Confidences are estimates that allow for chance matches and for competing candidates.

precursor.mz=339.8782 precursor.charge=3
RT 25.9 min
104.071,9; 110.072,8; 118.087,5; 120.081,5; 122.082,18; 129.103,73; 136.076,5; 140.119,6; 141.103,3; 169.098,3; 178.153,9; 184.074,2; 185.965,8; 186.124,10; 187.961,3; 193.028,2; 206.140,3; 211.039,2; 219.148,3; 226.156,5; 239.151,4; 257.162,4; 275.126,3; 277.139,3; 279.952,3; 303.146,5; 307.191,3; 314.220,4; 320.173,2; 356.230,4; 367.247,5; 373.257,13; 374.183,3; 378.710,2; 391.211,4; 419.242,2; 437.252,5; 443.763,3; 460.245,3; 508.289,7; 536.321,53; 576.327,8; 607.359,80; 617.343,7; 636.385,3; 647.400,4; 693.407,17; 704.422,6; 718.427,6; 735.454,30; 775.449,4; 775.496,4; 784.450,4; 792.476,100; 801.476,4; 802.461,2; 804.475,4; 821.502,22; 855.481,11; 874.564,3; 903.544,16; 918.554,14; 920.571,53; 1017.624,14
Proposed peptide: PKGKAYRVV - high
Modifications: none | Molecular formula: C47H80N14O11 | Precursor mass error: -0.3 ppm | Explained intensity: 58% | Order taken from the database: none
Fragment annotation:
  118.087 y1
  373.257 y3
  536.321 y4
  607.359 y5
  735.454 y6
  792.476 y7
  920.571 y8
  226.156 b2
  206.140 b4^2+
  801.476 b7
  356.230 y3-NH3
  718.427 y6-NH3
  775.449 y7-NH3
  903.544 y8-NH3
  784.450 b7-NH3
  1017.624 precursor
  186.124 internal KG
  257.162 internal GKA
  314.220 internal KGK
  320.173 internal YR
  391.211 internal AYR
  419.242 internal YRV
  136.076 Imm-Y

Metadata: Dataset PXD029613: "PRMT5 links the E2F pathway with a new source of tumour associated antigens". The sample derives from Homo sapiens. Conditions of this sample: strain: HCT116; material: colon cancer cells. Protease treatment was omitted before the peptides were measured. Mass spectrometer used: Orbitrap Fusion Lumos.